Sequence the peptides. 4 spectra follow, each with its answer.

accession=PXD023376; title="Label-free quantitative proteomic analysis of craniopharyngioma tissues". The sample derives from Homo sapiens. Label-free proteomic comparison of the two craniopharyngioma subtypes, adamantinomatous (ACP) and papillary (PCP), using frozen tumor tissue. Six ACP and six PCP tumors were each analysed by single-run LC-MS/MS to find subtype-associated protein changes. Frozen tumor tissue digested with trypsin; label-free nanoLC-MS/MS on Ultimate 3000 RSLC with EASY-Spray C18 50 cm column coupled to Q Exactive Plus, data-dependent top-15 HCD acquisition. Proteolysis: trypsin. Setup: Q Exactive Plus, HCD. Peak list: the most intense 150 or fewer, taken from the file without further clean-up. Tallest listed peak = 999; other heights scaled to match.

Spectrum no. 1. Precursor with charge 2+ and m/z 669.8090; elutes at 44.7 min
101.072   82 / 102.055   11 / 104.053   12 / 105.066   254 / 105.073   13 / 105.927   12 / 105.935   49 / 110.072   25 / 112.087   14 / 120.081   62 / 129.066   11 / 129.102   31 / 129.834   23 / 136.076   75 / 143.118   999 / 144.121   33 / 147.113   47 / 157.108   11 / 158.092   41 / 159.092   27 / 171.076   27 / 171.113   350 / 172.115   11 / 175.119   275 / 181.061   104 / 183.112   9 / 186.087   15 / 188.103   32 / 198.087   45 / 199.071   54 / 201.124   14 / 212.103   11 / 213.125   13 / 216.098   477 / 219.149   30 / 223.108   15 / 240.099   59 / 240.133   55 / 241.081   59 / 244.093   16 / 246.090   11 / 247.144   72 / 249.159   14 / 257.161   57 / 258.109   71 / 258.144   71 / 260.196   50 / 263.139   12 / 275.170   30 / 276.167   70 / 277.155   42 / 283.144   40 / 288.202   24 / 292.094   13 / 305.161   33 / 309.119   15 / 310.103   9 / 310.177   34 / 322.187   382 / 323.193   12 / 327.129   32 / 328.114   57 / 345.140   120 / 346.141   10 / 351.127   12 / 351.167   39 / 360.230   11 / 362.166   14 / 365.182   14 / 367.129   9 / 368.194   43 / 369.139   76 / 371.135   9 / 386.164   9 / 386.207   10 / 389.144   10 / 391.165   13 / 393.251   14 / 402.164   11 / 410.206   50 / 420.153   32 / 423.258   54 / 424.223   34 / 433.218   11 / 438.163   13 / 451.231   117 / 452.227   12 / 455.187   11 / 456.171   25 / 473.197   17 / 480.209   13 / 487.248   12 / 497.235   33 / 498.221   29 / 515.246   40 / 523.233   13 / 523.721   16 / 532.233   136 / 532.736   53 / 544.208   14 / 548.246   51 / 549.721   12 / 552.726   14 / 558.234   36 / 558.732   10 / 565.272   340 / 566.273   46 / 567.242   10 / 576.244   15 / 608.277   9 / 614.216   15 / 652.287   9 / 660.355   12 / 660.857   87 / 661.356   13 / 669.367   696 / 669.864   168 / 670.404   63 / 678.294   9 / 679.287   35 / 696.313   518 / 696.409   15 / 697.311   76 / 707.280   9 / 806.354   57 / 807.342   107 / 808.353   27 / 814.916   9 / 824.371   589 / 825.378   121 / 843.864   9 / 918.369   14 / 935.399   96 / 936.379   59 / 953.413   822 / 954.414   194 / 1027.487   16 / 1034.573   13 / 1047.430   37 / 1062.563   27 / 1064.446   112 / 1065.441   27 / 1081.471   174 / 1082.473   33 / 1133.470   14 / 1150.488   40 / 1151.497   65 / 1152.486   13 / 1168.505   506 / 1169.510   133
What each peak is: y(1) +R = 175.12, y(2) +F = 322.19, y(3) +E = 451.23, y(4) +N = 565.27, y(5) +M = 696.31, y(6) +Q = 824.37, y(7) +E = 953.41, y(8) +Q = 1081.47, y(9) +S = 1168.51, b(2) +GI = 171.11, b(3) +S = 258.14, b(4) +Q = 386.21, b(5) +E = 515.25, y(1)-H2O = 157.11, y(1)-NH3 = 158.09, y(2)-NH3 = 305.16, y(3)-H2O = 433.22, y(4)-NH3 = 548.25, y(5)-NH3 = 679.29, y(6)-H2O = 806.35, y(6)-NH3 = 807.34, y(7)-H2O = 935.40, y(7)-NH3 = 936.38, y(8)-NH3 = 1064.45, y(8)-H2O 2+ = 532.23, y(9)-H2O = 1150.49, y(9)-NH3 2+ = 576.24, b(3)-H2O = 240.13, b(4)-H2O = 368.19, b(5)-H2O = 497.24, b(5)-NH3 = 498.22, a(2) = 143.12, a(5) = 487.25, internal-IS-H2O = 183.11, internal-SQ-CO = 188.10, internal-SQ-H2O = 198.09, internal-IS = 201.12, internal-SQ = 216.10, internal-QE-H2O = 240.10, internal-NE = 244.09, internal-MN = 246.09, internal-QE = 258.11, internal-SQE-H2O = 327.13, internal-SQE = 345.14, internal-QEQ = 386.16, internal-SQEQ = 473.20, Imm-Q = 101.07, Imm-E = 102.06, Imm-M = 104.05, Imm-R-NH3 = 112.09, Imm-F = 120.08, a(2) isotope = 144.12, b(2) isotope = 172.12, y(2) isotope = 323.19, internal-SQE isotope = 346.14, y(8)-H2O 2+ isotope = 532.74, y(4) isotope = 566.27, y(5) isotope = 697.31, y(6)-NH3 isotope = 808.35, y(6) isotope = 825.38, y(7) isotope = 954.41, y(8)-NH3 isotope = 1065.44, y(8) isotope = 1082.47, y(9) isotope = 1169.51
Interpretation: GISQEQMNEFR (99%)
Share of listed intensity explained: 71%
Taxon: Homo sapiens
Order taken from the database: G1-I2

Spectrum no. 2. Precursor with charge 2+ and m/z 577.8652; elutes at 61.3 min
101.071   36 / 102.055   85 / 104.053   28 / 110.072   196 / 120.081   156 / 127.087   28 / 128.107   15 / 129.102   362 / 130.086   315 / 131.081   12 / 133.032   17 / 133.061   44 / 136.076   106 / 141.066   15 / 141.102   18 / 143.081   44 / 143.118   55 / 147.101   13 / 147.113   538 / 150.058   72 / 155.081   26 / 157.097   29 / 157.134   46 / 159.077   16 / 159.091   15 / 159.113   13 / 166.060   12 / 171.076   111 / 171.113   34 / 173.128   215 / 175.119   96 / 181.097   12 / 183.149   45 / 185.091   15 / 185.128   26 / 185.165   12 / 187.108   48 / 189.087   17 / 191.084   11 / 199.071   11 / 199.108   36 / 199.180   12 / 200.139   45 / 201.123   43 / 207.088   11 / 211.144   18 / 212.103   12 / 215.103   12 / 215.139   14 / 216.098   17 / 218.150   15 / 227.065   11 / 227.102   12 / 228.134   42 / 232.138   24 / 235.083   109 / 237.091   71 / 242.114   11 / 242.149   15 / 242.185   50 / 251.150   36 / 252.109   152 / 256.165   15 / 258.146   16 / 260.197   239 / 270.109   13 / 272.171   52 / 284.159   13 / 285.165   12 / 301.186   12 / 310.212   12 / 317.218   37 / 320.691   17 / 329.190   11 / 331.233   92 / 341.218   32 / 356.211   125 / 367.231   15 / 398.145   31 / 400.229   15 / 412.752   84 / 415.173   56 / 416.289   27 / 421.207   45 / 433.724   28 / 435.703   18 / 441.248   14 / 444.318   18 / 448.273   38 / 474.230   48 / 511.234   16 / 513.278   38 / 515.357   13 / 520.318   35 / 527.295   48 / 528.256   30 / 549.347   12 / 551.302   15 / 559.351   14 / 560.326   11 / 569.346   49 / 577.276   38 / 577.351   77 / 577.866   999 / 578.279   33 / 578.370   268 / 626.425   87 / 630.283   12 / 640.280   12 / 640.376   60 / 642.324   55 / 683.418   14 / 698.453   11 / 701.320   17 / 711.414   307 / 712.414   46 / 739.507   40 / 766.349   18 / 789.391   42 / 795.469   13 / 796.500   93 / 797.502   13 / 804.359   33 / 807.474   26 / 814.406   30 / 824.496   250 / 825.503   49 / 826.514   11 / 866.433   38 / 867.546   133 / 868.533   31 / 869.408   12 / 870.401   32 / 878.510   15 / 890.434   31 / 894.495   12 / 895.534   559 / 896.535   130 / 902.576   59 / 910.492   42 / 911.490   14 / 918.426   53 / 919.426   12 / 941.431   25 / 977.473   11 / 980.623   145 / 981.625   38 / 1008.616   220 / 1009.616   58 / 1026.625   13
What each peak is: y(1) +K = 147.11, y(2) +L = 260.20, y(3) +A = 331.23, y(4) +L = 444.32, y(5) +A = 515.36, b(4) = 527.30, b(5) +L = 640.38, b(5) 2+ = 320.69, b(6) +A = 711.41, b(6) 2+ = 356.21, b(7) +L = 824.50, b(7) 2+ = 412.75, b(8) +A = 895.53, b(8) 2+ = 448.27, b(9) +L = 1008.62, y(1)-H2O = 129.10, y(1)-NH3 = 130.09, y(2)-H2O = 242.19, b(7)-NH3 = 807.47, b(8)-NH3 = 878.51, a(6) = 683.42, a(7) = 796.50, a(9) = 980.62, parent 2+ = 577.87, internal-LA-CO = 157.13, internal-LA = 185.13, internal-LQ = 242.15, internal-ALA = 256.17, Imm-Q = 101.07, Imm-E = 102.06, parent 2+ isotope = 578.37, b(6) isotope = 712.41, a(7) isotope = 797.50, b(7) isotope = 825.50, b(7) 2nd isotope = 826.51, b(8) isotope = 896.54, a(9) isotope = 981.63, b(9) isotope = 1009.62
Interpretation: RLQELALALK (99%)
Share of listed intensity explained: 58%
Taxon: Homo sapiens
Order taken from the database: R1-E4
Probably co-isolated: NHYIPLVGIK, 2+, precursor 577.34. Ions: b(2) = 252.11, y(3) = 317.22, b(3) = 415.17, y(4) = 416.29, b(4) = 528.26, y(6) = 626.43, y(7) = 739.51, y(8) = 902.58

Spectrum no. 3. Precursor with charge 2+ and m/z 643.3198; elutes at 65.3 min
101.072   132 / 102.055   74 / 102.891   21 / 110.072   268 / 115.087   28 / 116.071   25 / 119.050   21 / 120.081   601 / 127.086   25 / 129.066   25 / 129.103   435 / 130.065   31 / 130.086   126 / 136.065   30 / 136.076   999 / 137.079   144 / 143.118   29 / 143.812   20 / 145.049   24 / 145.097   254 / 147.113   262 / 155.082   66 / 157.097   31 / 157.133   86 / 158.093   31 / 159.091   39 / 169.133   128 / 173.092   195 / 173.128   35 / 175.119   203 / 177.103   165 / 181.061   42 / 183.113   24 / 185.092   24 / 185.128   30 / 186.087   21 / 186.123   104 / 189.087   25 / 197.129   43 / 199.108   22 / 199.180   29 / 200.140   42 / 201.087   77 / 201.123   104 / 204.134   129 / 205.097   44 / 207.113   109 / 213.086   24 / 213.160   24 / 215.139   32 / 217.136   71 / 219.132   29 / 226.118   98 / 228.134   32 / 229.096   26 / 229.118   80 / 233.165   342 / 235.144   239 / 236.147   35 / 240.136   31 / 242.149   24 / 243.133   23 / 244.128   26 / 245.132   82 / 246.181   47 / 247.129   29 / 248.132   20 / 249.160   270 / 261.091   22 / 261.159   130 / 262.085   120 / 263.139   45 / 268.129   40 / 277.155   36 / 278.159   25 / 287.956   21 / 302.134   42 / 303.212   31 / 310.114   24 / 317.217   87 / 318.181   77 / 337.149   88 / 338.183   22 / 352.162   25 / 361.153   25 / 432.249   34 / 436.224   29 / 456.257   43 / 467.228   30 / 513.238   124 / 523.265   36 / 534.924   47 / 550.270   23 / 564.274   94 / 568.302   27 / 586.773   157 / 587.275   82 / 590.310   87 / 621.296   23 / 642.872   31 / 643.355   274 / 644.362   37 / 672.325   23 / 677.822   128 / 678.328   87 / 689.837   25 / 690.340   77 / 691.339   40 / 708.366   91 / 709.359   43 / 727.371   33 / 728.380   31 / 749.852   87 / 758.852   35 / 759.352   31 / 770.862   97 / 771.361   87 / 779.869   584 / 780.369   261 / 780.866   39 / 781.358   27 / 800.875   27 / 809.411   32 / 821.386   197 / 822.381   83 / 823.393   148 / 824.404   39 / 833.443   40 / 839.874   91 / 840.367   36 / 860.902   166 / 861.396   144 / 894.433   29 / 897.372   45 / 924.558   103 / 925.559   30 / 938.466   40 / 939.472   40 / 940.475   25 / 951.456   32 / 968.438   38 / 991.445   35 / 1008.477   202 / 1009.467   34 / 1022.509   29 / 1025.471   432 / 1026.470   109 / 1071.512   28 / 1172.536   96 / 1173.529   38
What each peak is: y(1) +K = 147.11, y(2) +R = 303.21, y(3) +E = 432.25, y(5) +EE = 690.34, y(6) +M = 821.39, y(7) +F = 968.44, y(8) +G = 1025.47, y(8) 2+ = 513.24, y(9) +F = 1172.54, y(9) 2+ = 586.77, b(2) +IF = 261.16, b(3) +G = 318.18, y(1)-H2O = 129.10, y(1)-NH3 = 130.09, y(5)-H2O = 672.33, a(2) = 233.17, internal-FGF = 352.16, Imm-E = 102.06, Imm-F = 120.08, y(9) 2+ isotope = 587.28, y(5) isotope = 691.34, y(8) isotope = 1026.47
Interpretation: IFGFMEEERK (90%)
Share of listed intensity explained: 26%
Taxon: Homo sapiens
Order taken from the database: none

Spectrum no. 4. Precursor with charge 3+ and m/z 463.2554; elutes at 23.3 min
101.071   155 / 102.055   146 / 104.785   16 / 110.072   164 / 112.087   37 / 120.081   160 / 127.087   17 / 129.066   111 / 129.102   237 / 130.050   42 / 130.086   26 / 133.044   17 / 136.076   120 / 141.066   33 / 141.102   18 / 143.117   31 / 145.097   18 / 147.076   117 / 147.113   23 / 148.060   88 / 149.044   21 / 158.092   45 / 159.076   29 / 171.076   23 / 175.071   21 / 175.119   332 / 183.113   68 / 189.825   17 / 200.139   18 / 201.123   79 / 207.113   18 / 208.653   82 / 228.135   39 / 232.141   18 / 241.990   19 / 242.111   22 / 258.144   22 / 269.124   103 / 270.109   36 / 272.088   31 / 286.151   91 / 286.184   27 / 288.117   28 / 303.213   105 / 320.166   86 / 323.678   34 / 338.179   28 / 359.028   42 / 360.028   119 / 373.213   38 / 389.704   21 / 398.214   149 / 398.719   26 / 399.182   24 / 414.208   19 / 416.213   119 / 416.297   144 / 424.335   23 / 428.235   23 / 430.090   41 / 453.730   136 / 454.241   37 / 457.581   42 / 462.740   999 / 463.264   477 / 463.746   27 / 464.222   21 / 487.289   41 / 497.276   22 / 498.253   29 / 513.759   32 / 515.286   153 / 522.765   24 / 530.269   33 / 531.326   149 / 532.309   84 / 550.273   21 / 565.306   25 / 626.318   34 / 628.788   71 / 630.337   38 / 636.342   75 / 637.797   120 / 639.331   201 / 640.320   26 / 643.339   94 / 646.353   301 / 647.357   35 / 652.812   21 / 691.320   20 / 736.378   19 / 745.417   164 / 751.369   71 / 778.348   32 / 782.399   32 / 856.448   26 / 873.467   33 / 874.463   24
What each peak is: y(1) +R = 175.12, y(2) +K = 303.21, y(3) +I = 416.30, y(3) 2+ = 208.65, y(4) +D = 531.33, y(5) +D = 646.35, y(5) 2+ = 323.68, y(6) +V = 745.42, y(6) 2+ = 373.21, y(7) +Q = 873.47, y(11) 2+ = 630.34, b(4) = 416.21, b(5) +V = 515.29, b(5) 2+ = 258.14, b(6) +Q = 643.34, y(1)-NH3 = 158.09, y(2)-NH3 = 286.18, y(3)-NH3 2+ = 200.14, y(7)-NH3 = 856.45, y(7)-H2O 2+ = 428.24, b(4)-NH3 = 399.18, b(5)-H2O = 497.28, b(5)-NH3 = 498.25, b(6)-NH3 = 626.32, a(5) = 487.29, parent-NH3 3+ = 457.58, internal-GTE-H2O = 270.11, internal-GTE = 288.12, Imm-Q = 101.07, Imm-E = 102.06, Imm-R-NH3 = 112.09, y(5) isotope = 647.36, y(7) isotope = 874.46
Interpretation: KGTEVQVDDIKR (99%)
Share of listed intensity explained: 34%
Taxon: Homo sapiens
Order taken from the database: G2-E4